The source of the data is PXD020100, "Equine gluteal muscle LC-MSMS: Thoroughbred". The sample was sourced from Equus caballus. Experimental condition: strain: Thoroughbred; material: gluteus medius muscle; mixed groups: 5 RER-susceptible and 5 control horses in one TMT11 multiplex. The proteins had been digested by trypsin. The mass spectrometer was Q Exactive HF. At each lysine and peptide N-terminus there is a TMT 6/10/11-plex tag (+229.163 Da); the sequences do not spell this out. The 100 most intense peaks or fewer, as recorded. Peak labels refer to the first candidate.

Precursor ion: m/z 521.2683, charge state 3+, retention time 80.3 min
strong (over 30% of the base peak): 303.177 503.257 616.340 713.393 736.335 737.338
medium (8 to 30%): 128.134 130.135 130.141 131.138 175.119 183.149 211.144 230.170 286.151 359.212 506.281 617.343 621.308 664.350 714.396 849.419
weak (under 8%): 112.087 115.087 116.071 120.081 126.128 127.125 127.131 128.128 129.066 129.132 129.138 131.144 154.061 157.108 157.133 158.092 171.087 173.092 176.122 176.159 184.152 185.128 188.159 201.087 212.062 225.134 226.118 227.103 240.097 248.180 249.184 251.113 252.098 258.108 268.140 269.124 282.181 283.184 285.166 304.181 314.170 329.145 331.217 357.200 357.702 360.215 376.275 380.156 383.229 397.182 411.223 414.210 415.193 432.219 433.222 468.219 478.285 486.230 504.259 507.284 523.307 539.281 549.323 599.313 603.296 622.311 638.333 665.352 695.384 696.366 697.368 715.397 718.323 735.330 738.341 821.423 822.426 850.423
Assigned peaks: 175.119: y1 +R | 303.177: y2 +Q | 432.219: y3 +E | 503.257: y4 +A | 616.340: y5 +L | 713.393: y6 +P | 357.200: y6++ | 359.212: b1 +E | 506.281: b2 +F | 621.308: b3 +D | 736.335: b4 +D | 849.419: b5 +L | 157.108: y1-H2O | 158.092: y1-NH3 | 285.166: y2-H2O | 286.151: y2-NH3 | 414.210: y3-H2O | 415.193: y3-NH3 | 486.230: y4-NH3 | 599.313: y5-NH3 | 695.384: y6-H2O | 696.366: y6-NH3 | 603.296: b3-H2O | 718.323: b4-H2O | 331.217: a1 | 478.285: a2 | 821.423: a5 | 157.133: LA-CO internal | 173.092: AE-CO internal | 183.149: LP-CO internal | 185.128: LA internal | 201.087: AE internal | 211.144: LP internal | 240.097: EQ-H2O internal | 258.108: EQ internal | 282.181: PLA internal | 314.170: LAE internal | 329.145: AEQ internal | 411.223: PLAE internal | 539.281: PLAEQ internal | 112.087: imm(R-NH3) | 120.081: imm(F) | 230.170: whole tag | 126.128: reporter | 127.125: reporter | 127.131: reporter | 128.128: reporter | 128.134: reporter | 129.132: reporter | 129.138: reporter | 130.135: reporter | 130.141: reporter | 131.138: reporter | 131.144: reporter | 176.122: y1 M+1 | 184.152: LP-CO internal M+1 | 283.184: PLA internal M+1 | 304.181: y2 M+1 | 357.702: y6++ M+1 | 360.215: b1 M+1 | 433.222: y3 M+1 | 504.259: y4 M+1 | 507.284: b2 M+1 | 617.343: y5 M+1 | 622.311: b3 M+1 | 697.368: y6-NH3 M+1 | 714.396: y6 M+1 | 715.397: y6 M+2 | 737.338: b4 M+1 | 738.341: b4 M+2 | 822.426: a5 M+1 | 850.423: b5 M+1
Plausible peptides:
- EFDDLPLAEQR: 0.99
Modified residues: only the fixed ones
Formula: C66[13C]4H109N16[15N]O23
Share of listed intensity explained: 91%
Backbone bonds with an ion: 10 of 10
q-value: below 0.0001
Protein match: Calcium-transporting ATPase (ATP2A1, A0A5F5PZQ9)
Location: 656-666
Neutral mass: 1560.783 Da